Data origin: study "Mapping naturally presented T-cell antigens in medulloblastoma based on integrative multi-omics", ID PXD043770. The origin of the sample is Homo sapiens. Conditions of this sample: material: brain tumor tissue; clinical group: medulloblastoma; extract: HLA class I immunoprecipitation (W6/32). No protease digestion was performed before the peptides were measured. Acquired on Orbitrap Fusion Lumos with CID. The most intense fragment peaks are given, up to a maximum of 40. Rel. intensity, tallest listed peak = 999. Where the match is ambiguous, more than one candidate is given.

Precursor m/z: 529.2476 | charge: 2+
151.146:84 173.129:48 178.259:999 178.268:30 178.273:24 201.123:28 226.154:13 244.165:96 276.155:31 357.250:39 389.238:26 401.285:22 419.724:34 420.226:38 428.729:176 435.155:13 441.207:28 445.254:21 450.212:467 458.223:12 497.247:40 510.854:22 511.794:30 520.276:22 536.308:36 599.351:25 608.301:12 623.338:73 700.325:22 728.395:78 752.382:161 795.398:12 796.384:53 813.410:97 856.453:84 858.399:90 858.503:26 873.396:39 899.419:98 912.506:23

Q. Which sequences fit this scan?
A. SAM(+15.99)ESFIEK
Confidence: near certain

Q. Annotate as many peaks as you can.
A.
276.155  y2
389.238  y3
435.155  b4
441.207  y7-H2O^2+
450.212  y7^2+
497.247  p-CH4SO^2+
536.308  y4
623.338  y5
752.382  y6
899.419  y7

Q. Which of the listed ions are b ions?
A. b4.

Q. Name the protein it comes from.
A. Sorting nexin-19 (SNX19, Q92543), residues 762 to 770.